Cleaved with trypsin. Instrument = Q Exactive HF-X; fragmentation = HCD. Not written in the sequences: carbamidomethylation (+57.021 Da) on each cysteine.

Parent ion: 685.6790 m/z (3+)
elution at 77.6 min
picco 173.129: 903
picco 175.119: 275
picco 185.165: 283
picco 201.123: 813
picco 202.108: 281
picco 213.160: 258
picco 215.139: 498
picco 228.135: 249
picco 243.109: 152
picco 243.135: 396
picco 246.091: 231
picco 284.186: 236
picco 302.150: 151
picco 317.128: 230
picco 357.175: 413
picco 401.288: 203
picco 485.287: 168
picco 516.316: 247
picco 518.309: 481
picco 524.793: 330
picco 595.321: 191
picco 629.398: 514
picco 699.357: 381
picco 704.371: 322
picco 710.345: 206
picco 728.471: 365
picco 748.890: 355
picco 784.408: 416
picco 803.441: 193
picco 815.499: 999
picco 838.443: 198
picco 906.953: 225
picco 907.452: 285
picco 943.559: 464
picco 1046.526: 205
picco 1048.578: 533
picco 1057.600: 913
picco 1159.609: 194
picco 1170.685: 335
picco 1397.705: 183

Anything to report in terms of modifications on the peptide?
No, nothing to report.

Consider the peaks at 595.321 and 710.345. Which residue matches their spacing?
Subtraction gives 115.024, which matches the residue mass of aspartate (D) (115.027).

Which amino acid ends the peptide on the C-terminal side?
Arginine (R)

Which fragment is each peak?
175.12 [y1], 595.32 [y5], 710.35 [y6], 838.44 [y7], 1048.58 [y9], 524.79 [y9(2+)], 1397.71 [y12], 699.36 [y12(2+)], 748.89 [y13(2+)], 784.41 [y14(2+)], 906.95 [y16(2+)], 243.14 [b2], 357.18 [b3], 215.14 [a2], 317.13 [internal NMA], 907.45 [y16(2+) isotope]

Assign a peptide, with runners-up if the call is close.
LENMAVSFDPIKDIYSGR
Match confidence: secure
Likely interfering peptide: LVLDQVADPFVR, 2+, precursor 686.39. Ions: 213.16 [b2], 518.31 [y4], 704.37 [y6], 803.44 [y7], 1046.53 [y9], 1159.61 [y10]